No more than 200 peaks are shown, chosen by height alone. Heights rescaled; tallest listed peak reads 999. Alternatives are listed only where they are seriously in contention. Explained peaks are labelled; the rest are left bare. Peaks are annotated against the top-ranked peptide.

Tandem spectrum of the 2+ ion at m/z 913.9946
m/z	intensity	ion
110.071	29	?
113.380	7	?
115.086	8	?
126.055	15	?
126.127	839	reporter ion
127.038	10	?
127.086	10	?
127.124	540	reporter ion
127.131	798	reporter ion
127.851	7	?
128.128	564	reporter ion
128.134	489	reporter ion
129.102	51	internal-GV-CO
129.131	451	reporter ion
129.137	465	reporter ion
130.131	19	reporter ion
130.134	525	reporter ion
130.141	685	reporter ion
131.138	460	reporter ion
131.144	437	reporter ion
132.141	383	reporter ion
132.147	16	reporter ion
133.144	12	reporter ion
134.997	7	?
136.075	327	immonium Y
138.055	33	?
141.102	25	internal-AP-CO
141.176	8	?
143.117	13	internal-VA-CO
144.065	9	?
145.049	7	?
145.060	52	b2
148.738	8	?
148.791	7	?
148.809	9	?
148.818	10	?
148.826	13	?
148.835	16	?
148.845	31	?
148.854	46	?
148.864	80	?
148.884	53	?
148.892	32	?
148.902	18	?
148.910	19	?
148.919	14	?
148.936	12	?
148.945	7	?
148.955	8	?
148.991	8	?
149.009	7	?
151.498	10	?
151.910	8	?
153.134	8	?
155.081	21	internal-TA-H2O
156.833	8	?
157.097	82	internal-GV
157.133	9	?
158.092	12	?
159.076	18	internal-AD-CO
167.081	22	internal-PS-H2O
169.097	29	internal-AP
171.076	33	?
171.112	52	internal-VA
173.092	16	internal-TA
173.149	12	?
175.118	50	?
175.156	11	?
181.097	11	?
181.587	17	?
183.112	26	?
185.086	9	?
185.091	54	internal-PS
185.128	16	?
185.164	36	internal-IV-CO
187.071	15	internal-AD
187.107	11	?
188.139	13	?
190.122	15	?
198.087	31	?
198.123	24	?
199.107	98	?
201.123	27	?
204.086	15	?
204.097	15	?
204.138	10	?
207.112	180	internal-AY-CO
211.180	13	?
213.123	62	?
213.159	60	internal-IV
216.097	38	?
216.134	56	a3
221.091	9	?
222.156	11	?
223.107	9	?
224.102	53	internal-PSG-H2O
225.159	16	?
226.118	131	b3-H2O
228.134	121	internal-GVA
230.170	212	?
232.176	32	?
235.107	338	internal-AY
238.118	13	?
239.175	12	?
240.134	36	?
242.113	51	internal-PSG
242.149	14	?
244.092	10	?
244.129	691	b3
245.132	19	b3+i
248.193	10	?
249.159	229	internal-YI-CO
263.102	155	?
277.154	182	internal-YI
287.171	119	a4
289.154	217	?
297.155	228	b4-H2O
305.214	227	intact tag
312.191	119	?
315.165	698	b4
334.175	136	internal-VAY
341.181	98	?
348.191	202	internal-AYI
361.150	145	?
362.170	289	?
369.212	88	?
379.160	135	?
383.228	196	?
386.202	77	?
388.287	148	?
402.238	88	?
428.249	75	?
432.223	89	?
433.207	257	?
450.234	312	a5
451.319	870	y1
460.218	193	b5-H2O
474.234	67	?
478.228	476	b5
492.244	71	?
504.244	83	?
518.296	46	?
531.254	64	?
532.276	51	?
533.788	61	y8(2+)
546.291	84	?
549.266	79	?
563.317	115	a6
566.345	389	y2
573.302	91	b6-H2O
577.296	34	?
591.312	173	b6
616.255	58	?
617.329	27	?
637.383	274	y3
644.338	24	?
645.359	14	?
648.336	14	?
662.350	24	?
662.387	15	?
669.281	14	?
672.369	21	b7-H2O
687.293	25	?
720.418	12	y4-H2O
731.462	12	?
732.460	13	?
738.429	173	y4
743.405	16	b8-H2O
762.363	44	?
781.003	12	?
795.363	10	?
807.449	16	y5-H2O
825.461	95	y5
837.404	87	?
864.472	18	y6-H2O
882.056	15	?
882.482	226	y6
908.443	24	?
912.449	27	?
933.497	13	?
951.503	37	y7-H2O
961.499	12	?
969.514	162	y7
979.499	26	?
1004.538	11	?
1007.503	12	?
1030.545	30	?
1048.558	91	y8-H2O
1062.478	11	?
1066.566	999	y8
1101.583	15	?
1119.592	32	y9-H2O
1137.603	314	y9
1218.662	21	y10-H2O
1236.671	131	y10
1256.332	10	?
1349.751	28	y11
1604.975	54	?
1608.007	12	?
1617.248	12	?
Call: SGVAYIVAPSGSTADK(tmtpro) (prob. 99%)
Error: +0.0 ppm
Explained intensity: 77%
Bonds covered: 14 of 15
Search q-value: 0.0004
Source protein: Bifunctional purine biosynthesis protein ATIC (Atic, Q9CWJ9)
Neutral mass: 1825.975 Da
Order not shown by the fragments: S1-G2

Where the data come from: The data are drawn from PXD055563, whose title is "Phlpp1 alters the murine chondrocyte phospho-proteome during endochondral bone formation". The analysed material came from Mus musculus. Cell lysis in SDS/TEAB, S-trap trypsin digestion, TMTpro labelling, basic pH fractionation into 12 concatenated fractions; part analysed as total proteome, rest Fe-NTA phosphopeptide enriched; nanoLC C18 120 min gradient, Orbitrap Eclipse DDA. Sample details: material: chondrocytes; extract: total protein (unenriched); fraction: 10. The digest was prepared with trypsin.